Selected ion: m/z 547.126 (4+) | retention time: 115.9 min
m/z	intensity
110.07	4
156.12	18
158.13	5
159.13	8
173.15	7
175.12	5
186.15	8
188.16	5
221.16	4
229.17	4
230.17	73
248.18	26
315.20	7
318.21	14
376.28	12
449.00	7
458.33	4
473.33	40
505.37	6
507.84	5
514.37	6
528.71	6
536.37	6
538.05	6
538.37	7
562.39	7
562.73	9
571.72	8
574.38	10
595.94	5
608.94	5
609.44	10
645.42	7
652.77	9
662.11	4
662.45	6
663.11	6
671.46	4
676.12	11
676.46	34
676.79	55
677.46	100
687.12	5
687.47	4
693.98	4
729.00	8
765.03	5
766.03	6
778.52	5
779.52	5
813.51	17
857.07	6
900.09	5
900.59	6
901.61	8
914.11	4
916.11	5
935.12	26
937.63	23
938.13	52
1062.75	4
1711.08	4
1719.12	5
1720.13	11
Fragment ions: 230.17 (tag ion) | 376.28 (y1) | 458.33 (b4+++) | 473.33 (y2) | 514.37 (b6+++) | 538.05 (b7+++) | 571.72 (b8+++) | 574.38 (y3) | 645.42 (y4) | 813.51 (y6) | 857.07 (b8++)
ID: (+229.16)-AK(+229.16)K(+229.16)K(+229.16)PAATPK(+229.16)
Confidence: good
Chemical formula: C87[13C]20H186N19[15N]5O22
Explained intensity: 24%
Bonds covered: 5 of 9

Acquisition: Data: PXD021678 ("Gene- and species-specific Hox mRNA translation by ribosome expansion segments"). The biological material was derived from Mus musculus. The study asks how a stem-loop in the 5' UTR of mouse Hoxa9 mRNA recruits ribosomes through rRNA expansion segment ES9S. RNA-protein complexes were pulled down with 4xS1m-aptamer fusion RNAs (Hoxa9 elements P3 and P4 in C3H/10T1/2 cell lysate; Hoxa9 IRES180 and an unrelated viral IRES in E11.5 embryo lysate) against an aptamer-only control, and quantified by TMT 6plex. The protease here was trypsin. The mass spectrometer used was LTQ Orbitrap Elite, with HCD as the fragmentation method.